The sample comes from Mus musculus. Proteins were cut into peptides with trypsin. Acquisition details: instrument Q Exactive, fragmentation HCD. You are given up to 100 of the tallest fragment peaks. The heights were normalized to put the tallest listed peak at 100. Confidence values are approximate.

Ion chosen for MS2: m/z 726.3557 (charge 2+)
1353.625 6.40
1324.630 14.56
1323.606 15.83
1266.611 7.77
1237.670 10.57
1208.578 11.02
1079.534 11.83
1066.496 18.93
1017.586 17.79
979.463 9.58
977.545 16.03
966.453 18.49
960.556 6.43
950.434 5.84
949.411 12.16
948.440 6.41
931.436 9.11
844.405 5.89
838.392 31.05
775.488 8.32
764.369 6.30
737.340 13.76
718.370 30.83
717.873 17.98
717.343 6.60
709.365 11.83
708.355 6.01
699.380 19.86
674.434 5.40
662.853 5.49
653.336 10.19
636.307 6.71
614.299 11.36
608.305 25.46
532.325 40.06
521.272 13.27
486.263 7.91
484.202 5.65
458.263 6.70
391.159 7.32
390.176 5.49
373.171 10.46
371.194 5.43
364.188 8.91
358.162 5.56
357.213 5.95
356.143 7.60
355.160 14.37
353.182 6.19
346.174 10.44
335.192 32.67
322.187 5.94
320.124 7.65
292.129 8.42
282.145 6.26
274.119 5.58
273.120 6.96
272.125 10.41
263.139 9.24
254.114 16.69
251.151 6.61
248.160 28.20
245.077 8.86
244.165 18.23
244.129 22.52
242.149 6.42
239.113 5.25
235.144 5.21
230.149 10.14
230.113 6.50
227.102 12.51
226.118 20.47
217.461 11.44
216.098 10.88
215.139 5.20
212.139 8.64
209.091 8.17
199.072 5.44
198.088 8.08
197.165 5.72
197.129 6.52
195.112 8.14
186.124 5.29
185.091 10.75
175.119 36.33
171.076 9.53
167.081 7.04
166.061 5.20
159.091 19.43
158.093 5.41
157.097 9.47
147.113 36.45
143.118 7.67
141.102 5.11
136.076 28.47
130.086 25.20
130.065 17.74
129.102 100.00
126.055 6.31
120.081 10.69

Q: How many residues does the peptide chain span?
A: 12 residues in total.

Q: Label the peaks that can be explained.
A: y1 147.11; y2 248.16; y3 335.19; y4 521.27; y5 608.31; y6 737.34; y7 838.39; y8 966.45; y9 1079.53; y10 1208.58; y11 1323.61; b2 244.13; b3 373.17; b7 844.41; b8 931.44; y1-H2O 129.10; y1-NH3 130.09; y2-H2O 230.15; y8-H2O 948.44; b2-H2O 226.12; b2-NH3 227.10; b3-H2O 355.16; b3-NH3 356.14; prec-H2O 2+ 717.34; ELQ-H2O internal 353.18; DEL internal 358.16; ELQ internal 371.19; immonium W 159.09

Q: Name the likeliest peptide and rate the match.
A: {"KDELQTESWSTK": 0.99}